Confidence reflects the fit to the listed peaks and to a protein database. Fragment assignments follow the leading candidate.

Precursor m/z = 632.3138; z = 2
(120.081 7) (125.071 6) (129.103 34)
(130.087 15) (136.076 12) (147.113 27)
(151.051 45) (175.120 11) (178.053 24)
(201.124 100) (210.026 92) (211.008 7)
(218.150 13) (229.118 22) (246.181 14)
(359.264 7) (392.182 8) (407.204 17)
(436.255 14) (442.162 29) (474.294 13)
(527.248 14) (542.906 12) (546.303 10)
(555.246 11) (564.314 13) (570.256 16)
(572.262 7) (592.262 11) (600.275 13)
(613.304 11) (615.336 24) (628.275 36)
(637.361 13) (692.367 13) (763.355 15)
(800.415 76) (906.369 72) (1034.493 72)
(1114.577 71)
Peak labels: y1 = 147.11; y2 = 218.15; y4 = 436.26; y5 = 564.31; y6 = 692.37; b2 = 229.12; b5 = 572.26; y1-H2O = 129.10; y1-NH3 = 130.09; a2 = 201.12; Imm-F = 120.08
Top hit: DIDDLQQFAAK
ID confidence: very strong, 99%
Modifications: none
Backbone bonds with an ion: 6 of 10
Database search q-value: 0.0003
Protein match: Pyruvate kinase (CHLRE_05g234700v5, A0A2K3DST4)
Location: 341-351
Protein's organism: Chlamydomonas reinhardtii
Measured neutral mass: 1262.613 Da

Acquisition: Sample species: Chlamydomonas reinhardtii. Recorded for this sample: material: isolated lipid droplets; treatment: nitrogen starvation; genotype: abhd1-1 knockout. The proteins had been digested by trypsin. MS instrument: Q Exactive HF.